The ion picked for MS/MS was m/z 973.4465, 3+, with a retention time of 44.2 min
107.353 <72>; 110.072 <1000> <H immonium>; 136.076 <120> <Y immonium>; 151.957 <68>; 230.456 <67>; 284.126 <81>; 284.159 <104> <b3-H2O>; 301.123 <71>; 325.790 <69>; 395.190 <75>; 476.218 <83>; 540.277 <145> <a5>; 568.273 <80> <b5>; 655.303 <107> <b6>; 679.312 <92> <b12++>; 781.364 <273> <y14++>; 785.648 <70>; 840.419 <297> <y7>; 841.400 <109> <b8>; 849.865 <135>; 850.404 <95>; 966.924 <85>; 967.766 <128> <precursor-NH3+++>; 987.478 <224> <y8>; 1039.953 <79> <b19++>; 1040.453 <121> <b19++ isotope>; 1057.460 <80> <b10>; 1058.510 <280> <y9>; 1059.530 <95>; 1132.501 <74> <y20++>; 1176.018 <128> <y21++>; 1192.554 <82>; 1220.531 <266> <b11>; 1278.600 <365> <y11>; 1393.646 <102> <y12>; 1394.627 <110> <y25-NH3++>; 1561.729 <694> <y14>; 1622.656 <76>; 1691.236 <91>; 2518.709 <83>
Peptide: LSTEHSSVSEYHPADGYAFSSNIYTR
Chance of being right: 90%
Mods: none
Mass error: +0.8 ppm
Matched intensity: 78%
Backbone bonds with an ion: 11 of 25
Protein match: Epidermal growth factor receptor kinase substrate 8 (EPS8, Q12929)
Protein positions: 475-500
Taxon: Homo sapiens

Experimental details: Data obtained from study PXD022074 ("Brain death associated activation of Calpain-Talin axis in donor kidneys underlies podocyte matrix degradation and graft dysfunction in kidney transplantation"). The analysed material came from Homo sapiens. Sample conditions: run type: fraction series; material: kidney cortex biopsy, pooled; fraction: gel slice 08. The digestion used trypsin. Which instrument? Q Exactive HF.